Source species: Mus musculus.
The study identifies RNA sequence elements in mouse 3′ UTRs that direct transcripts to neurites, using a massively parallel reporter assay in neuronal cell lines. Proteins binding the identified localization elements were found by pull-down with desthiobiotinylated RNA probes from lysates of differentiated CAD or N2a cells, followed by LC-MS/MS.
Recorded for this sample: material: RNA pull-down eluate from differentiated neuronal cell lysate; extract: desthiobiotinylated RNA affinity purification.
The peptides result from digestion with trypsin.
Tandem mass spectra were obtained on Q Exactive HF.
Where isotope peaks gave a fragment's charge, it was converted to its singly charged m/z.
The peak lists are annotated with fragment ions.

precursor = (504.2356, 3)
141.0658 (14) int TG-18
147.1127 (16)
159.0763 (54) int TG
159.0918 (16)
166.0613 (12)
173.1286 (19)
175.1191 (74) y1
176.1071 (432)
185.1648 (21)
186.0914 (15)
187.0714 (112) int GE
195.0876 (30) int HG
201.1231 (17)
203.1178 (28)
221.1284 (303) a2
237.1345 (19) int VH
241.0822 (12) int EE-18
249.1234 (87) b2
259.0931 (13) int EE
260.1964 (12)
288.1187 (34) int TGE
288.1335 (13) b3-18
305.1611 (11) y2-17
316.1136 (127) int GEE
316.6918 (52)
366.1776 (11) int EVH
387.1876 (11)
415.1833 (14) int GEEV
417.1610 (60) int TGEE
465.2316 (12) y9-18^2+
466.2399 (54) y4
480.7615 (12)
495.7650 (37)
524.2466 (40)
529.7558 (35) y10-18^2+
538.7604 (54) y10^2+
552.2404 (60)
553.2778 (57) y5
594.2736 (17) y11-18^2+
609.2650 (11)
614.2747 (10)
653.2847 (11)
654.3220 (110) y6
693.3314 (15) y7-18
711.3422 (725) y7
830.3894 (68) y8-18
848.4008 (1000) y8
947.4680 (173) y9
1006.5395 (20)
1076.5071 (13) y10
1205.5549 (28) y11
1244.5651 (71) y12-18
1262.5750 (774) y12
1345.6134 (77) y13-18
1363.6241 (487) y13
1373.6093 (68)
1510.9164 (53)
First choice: FTGEEVHGTSGSFR, confident
Chemical formula: C65H95N19O23 | Theoretical neutral mass: 1509.6848 Da | Matched intensity: 83% | Cleavages seen: 11 of 13 | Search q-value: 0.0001 | Protein match: HECT domain E3 ubiquitin protein ligase 4 (Hectd4, E9Q2E4) | Protein positions: 4062-4075 | Order not shown by the fragments: G11-F13